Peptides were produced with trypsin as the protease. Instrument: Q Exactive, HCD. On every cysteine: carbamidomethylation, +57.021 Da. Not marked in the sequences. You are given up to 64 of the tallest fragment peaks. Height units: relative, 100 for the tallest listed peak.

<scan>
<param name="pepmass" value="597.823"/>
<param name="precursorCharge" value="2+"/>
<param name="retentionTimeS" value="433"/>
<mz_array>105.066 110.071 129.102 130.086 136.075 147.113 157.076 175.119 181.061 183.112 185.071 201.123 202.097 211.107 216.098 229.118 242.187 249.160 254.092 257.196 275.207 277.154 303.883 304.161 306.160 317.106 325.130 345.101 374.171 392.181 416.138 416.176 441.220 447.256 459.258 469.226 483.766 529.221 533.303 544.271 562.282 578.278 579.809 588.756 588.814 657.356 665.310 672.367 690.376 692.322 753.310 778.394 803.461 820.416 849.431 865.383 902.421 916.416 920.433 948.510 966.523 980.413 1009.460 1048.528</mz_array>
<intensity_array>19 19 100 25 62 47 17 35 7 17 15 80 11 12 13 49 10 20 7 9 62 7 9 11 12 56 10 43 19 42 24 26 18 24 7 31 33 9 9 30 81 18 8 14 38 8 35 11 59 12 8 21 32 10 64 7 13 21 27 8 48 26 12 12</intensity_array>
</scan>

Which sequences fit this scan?
EVYIKN[+0.9840]GDKK (0.99)

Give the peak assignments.
129.10 -> y1-H2O, 130.09 -> y1-NH3, 136.08 -> imm. Y, 147.11 -> y1, 201.12 -> a2, 211.11 -> b2-H2O, 229.12 -> b2, 242.19 -> internal-IK, 249.16 -> internal-YI-CO, 257.20 -> y2-H2O, 275.21 -> y2, 277.15 -> internal-YI, 374.17 -> b3-H2O, 392.18 -> b3, 416.18 -> internal-KN[+0.9840]GD, 447.26 -> y4, 483.77 -> y8^2+, 533.30 -> y9^2+, 544.27 -> y5-H2O, 562.28 -> y5, 588.81 -> prec-H2O^2+, 672.37 -> y6-H2O, 690.38 -> y6, 803.46 -> y7, 902.42 -> b8-H2O, 920.43 -> b8, 948.51 -> y8-H2O, 966.52 -> y8, 1048.53 -> b9

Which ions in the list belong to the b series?
b2, b3, b8 and b9.

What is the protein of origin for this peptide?
Complement factor B (CFB, P00751), residues 644 to 653.